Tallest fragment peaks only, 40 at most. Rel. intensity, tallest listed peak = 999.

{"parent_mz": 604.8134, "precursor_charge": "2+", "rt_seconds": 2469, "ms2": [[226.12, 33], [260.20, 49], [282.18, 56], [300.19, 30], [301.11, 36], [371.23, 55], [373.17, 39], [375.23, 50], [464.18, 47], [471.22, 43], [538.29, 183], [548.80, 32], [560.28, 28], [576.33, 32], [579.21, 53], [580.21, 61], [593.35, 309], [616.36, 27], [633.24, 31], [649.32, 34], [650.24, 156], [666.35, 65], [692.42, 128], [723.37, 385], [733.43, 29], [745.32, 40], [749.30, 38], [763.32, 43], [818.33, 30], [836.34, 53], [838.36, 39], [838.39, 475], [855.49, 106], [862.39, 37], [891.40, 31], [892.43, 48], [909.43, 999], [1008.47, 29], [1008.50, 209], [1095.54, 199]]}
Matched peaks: 260.20 = y(2) | 282.18 = b(3)-H2O | 300.19 = b(3) | 301.11 = N[Deamidated]GQ internal | 371.23 = b(4) | 373.17 = SVAN[Deamidated] internal | 375.23 = y(3) | 464.18 = N[Deamidated]GQY internal | 538.29 = y(4) | 649.32 = y(5)-NH3 | 666.35 = y(5) | 723.37 = y(6) | 838.39 = y(7) | 909.43 = y(8) | 1008.50 = y(9) | 1095.54 = y(10)
Rank 1: LSVAN[Deamidated]GQYDLK (weak); or LSVAN[Deamidated]GQYDIK (weak)
I/L variants: identical fragment masses.
Measured neutral mass: 1207.612 Da

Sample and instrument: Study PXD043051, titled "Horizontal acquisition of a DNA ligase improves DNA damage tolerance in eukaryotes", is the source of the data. The sample under study is from Adineta vaga. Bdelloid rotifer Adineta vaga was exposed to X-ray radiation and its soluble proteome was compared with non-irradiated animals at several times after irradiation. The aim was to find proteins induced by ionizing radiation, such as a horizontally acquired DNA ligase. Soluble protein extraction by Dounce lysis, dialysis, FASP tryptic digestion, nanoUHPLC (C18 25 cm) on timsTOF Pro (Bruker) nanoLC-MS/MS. The sample: material: whole animal soluble protein extract. Digested with trypsin. Instrument for these spectra: timsTOF Pro.